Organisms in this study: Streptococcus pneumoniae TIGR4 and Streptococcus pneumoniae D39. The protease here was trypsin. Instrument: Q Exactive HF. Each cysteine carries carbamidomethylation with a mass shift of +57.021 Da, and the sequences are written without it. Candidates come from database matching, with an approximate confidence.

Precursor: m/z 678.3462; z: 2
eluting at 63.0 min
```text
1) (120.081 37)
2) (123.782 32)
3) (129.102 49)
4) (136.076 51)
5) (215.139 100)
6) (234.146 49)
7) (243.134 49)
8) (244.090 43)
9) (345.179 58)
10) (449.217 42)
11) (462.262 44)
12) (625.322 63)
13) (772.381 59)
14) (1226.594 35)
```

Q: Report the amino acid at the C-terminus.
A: K = lysine.

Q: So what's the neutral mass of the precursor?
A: It is 1354.678 Da, since (m/z − 1.00728) × 2 gives that value.

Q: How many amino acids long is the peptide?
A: Number of residues: 11.

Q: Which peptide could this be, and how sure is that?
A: IENNLFYVESK
Probability: 99%

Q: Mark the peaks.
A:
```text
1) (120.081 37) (imm F)
2) (123.782 32) (unassigned)
3) (129.102 49) (y1-H2O)
4) (136.076 51) (imm Y)
5) (215.139 100) (a2)
6) (234.146 49) (y2)
7) (243.134 49) (b2)
8) (244.090 43) (unassigned)
9) (345.179 58) (y3-H2O)
10) (449.217 42) (unassigned)
11) (462.262 44) (y4)
12) (625.322 63) (y5)
13) (772.381 59) (y6)
14) (1226.594 35) (unassigned)
```